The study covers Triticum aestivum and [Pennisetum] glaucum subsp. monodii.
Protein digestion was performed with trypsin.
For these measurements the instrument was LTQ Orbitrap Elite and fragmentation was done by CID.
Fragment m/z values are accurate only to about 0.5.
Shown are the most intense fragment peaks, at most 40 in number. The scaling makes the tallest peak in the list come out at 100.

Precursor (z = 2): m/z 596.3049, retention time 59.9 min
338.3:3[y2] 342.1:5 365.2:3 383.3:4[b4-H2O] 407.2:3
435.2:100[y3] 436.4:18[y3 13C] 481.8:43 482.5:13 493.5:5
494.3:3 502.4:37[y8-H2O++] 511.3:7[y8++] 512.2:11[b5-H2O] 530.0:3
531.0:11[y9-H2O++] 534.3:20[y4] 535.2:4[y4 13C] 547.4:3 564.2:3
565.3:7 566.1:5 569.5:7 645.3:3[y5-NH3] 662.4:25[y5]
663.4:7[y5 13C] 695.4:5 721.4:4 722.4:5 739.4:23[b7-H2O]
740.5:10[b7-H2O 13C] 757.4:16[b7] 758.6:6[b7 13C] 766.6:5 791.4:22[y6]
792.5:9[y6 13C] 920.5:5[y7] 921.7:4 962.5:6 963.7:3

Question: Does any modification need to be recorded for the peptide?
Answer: Nope.

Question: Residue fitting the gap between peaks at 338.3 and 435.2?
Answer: The spacing of 96.9 matches proline (P), whose residue mass is 97.1.

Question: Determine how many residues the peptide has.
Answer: Residue count: 10.

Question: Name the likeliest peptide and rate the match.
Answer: LGTEEQVPYR
Probability correct: 0.99

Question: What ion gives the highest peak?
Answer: The peak at m/z 435.2 is assigned to y3, which represents the last 3 residues (PYR), charge 1+.

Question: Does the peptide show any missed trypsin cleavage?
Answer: No missed cleavages.